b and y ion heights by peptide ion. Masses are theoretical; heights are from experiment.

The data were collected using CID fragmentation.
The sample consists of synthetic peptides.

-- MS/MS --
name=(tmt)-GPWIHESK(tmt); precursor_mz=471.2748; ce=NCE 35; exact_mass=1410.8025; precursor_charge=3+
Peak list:
820.467 ... 1 (b5)
729.409 ... 13 (y4)
683.408 ... 100 (b4)
592.350 ... 84 (y3)
570.324 ... 26 (b3)
563.316 ... 2 (y7++)
518.774 ... 7 (b7++)
475.258 ... 7 (b6++)
463.308 ... 60 (y2)
421.750 ... 3 (y5++)
410.737 ... 48 (b5++)
376.276 ... 16 (y1)
365.208 ... 54 (y4++)
287.192 ... 2 (b1)

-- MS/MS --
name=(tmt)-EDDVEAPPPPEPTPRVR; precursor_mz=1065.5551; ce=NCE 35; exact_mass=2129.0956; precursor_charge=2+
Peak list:
1955.991 ... 5 (b16)
1856.923 ... 1 (b15)
1771.897 ... 1 (y16)
1656.870 ... 16 (y15)
1603.769 ... 2 (b13)
1541.844 ... 39 (y14)
1442.775 ... 4 (y13)
1405.668 ... 23 (b11)
1313.732 ... 53 (y12)
1242.695 ... 63 (y11)
1179.573 ... 1 (b9)
1145.643 ... 12 (y10)
1082.520 ... 3 (b8)
1048.590 ... 25 (y9)
985.468 ... 16 (b7)
978.499 ... 23 (b16++)
951.537 ... 5 (y8)
928.965 ... 2 (b15++)
888.415 ... 86 (b6)
886.452 ... 24 (y16++)
828.939 ... 100 (y15++)
817.378 ... 86 (b5)
771.425 ... 92 (y14++)
725.442 ... 44 (y6)
721.891 ... 2 (y13++)
688.335 ... 15 (b4)
657.370 ... 18 (y12++)
621.851 ... 15 (y11++)
589.267 ... 73 (b3)
573.325 ... 5 (y10++)
527.341 ... 4 (y4)
524.799 ... 5 (y9++)
474.240 ... 29 (b2)
430.288 ... 1 (y3)
359.213 ... 4 (b1)

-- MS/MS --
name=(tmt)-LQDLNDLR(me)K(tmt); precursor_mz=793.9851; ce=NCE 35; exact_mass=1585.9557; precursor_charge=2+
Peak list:
1244.716 ... 5 (y8)
1211.695 ... 5 (b8)
1116.657 ... 4 (y7)
1041.578 ... 3 (b7)
1001.630 ... 34 (y6)
928.494 ... 98 (b6)
888.546 ... 3 (y5)
813.467 ... 4 (b5)
774.503 ... 3 (y4)
699.424 ... 4 (b4)
659.477 ... 100 (y3)
622.862 ... 1 (y8++)
606.351 ... 4 (b8++)
586.340 ... 47 (b3)
558.832 ... 2 (y7++)
546.393 ... 1 (y2)
501.319 ... 16 (y6++)
471.313 ... 5 (b2)
376.276 ... 11 (y1)
343.254 ... 7 (b1)

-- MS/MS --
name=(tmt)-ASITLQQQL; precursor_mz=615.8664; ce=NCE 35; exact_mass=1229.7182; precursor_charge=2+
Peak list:
971.572 ... 47 (b7)
930.525 ... 4 (y8)
843.493 ... 100 (y7)
730.409 ... 22 (y6)
715.455 ... 68 (b5)
629.362 ... 9 (y5)
516.278 ... 29 (y4)
501.323 ... 34 (b3)
388.219 ... 22 (y3)
301.207 ... 12 (b1)
260.160 ... 14 (y2)

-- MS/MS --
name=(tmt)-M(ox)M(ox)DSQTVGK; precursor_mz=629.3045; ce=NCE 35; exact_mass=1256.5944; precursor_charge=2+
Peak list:
1111.496 ... 13 (b8)
1054.475 ... 45 (b7)
955.406 ... 20 (b6)
881.403 ... 8 (y8)
854.359 ... 17 (b5)
734.368 ... 14 (y7)
726.300 ... 7 (b4)
639.268 ... 36 (b3)
619.341 ... 100 (y6)
532.309 ... 7 (y5)
524.241 ... 15 (b2)
441.205 ... 4 (y8++)
404.250 ... 11 (y4)
377.206 ... 6 (b1)
303.203 ... 17 (y3)
266.658 ... 2 (y5++)
204.134 ... 25 (y2)

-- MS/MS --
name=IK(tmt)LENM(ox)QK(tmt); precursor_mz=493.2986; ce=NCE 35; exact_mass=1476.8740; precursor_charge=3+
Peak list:
827.519 ... 15 (b5)
765.413 ... 13 (y4)
713.476 ... 57 (b4)
651.370 ... 21 (y3)
584.433 ... 28 (b3)
551.810 ... 21 (b7++)
504.334 ... 100 (y2)
471.349 ... 49 (b2)
447.731 ... 21 (y5++)
414.263 ... 21 (b5++)
383.210 ... 92 (y4++)
376.276 ... 91 (y1)
357.242 ... 17 (b4++)
326.189 ... 42 (y3++)
292.720 ... 4 (b3++)
252.671 ... 4 (y2++)